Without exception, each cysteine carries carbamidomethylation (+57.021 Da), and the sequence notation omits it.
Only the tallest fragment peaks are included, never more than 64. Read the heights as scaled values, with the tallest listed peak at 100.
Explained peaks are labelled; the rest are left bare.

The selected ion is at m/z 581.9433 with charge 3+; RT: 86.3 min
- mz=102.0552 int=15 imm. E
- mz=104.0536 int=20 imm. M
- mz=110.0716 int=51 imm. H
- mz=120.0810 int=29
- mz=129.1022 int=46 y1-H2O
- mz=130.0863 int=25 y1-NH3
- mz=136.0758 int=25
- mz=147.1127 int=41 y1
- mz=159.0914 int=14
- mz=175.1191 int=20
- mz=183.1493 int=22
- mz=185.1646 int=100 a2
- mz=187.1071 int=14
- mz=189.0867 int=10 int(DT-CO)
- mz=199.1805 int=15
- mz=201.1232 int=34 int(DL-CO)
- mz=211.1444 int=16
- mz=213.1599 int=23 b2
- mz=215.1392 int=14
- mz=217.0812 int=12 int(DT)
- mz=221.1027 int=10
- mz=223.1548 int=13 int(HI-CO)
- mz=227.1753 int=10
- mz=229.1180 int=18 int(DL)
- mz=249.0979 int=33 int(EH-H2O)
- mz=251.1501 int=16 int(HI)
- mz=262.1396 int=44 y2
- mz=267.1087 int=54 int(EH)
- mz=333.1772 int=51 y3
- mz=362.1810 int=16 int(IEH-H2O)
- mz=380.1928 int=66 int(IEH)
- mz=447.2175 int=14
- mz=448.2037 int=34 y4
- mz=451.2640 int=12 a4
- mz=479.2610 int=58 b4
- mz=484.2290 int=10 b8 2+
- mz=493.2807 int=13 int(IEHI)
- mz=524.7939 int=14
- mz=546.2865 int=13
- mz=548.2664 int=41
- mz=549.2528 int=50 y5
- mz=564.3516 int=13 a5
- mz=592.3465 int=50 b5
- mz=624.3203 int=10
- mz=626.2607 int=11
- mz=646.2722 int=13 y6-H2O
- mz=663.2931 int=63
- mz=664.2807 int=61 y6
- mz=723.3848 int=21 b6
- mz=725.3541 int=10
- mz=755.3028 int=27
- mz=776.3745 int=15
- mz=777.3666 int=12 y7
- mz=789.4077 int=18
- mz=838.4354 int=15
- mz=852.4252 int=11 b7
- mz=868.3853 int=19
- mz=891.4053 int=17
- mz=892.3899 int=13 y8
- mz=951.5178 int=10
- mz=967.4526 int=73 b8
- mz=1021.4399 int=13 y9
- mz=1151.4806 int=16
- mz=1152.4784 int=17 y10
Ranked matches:
1) VIEHIMEDLDTN(+0.98)ADK, fairly confident
Mods: deamidation on N12
Intensity explained: 70%
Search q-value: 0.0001
Precursor neutral mass: 1742.808 Da
Order taken from the database: V1-I2, E3-H4

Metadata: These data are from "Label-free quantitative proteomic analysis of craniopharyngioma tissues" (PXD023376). The sample was sourced from Homo sapiens. The sample: material: tumor tissue; clinical group: papillary craniopharyngioma. Digest: trypsin. The mass spectrometer used was Q Exactive Plus, with HCD as the fragmentation method.